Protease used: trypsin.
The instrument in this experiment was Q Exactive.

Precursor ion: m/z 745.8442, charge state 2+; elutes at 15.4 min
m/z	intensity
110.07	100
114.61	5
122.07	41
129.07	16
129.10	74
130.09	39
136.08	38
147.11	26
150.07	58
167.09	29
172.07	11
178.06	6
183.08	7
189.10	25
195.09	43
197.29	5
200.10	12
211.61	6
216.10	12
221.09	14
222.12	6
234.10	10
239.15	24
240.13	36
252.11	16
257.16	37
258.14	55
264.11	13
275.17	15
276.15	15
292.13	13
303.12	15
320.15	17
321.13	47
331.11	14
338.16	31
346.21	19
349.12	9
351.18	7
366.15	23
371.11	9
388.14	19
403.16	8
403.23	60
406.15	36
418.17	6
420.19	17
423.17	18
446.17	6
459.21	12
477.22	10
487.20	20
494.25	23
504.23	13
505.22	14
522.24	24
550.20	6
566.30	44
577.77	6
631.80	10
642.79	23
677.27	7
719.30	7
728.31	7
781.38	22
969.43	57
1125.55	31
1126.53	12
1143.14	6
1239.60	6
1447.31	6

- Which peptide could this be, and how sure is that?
  1. GNGHGVGMSQYGAQK [0.99]

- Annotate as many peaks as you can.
  147.11 y1; 275.17 y2; 346.21 y3; 403.23 y4; 566.30 y5; 781.38 y7; 969.43 y9; 1125.55 y11; 631.80 y12++; 172.07 b2; 366.15 b4; 423.17 b5; 522.24 b6; 129.10 y1-H2O; 130.09 y1-NH3; 257.16 y2-H2O; 258.14 y2-NH3; 349.12 b4-NH3; 406.15 b5-NH3; 504.23 b6-H2O; 505.22 b6-NH3; 338.16 a4; 494.25 a6; 129.07 GA internal; 167.09 GH-CO internal; 195.09 GH internal; 200.10 AQ internal; 216.10 SQ internal; 221.09 YG internal; 252.11 GHG internal; 292.13 QY internal; 351.18 GHGV internal; 110.07 imm. H; 136.08 imm. Y